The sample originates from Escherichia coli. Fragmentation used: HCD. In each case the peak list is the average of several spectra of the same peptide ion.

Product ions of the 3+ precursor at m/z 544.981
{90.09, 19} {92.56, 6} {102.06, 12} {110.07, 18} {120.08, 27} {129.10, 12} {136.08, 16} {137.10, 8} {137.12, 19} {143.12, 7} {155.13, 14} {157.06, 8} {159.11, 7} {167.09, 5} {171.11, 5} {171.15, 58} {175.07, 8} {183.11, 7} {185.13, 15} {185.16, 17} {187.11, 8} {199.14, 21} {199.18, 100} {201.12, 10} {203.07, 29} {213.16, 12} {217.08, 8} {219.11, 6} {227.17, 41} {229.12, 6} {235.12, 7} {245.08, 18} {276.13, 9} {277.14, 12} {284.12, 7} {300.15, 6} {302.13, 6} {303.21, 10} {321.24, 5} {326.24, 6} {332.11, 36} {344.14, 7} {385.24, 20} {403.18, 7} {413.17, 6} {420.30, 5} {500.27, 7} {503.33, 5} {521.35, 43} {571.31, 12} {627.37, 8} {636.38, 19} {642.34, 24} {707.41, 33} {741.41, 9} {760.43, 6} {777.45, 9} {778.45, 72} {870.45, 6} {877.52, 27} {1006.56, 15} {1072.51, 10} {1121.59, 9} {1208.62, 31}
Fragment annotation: 102.06 -> imm(E) | 137.12 -> y1-H2O+ | 143.12 -> internal-VA-CO | 155.13 -> y1+ | 159.11 -> internal-VS-CO | 171.11 -> internal-VA | 171.15 -> internal-VV-CO | 175.07 -> internal-SD-CO | 183.11 -> internal-TV-H2O | 185.16 -> internal-IV-CO | 187.11 -> internal-VS | 199.14 -> internal-VV | 199.18 -> a2+ | 201.12 -> internal-TV | 203.07 -> internal-SD | 213.16 -> internal-IV | 217.08 -> internal-DT | 227.17 -> b2+ | 229.12 -> internal-EV | 245.08 -> internal-DE | 284.12 -> internal-VSD-H2O | 300.15 -> internal-EVA | 302.13 -> internal-VSD | 321.24 -> y2+ | 326.24 -> b3+ | 332.11 -> internal-SDE | 344.14 -> internal-DEV | 420.30 -> y3+ | 521.35 -> y4+ | 627.37 -> b6+ | 636.38 -> y5+ | 707.41 -> y6+ | 778.45 -> y7+ | 877.52 -> y8+ | 1006.56 -> y9+ | 1121.59 -> y10+ | 1208.62 -> y11+
Putative IDs:
1. IIVVSDEVAADTVR(+10.01)K(+8.01) | secure, 99%
Elemental formula: C58[13C]12H123N13[15N]6O24
Bond coverage: 13 of 14
Order not fixed by the main ion series: none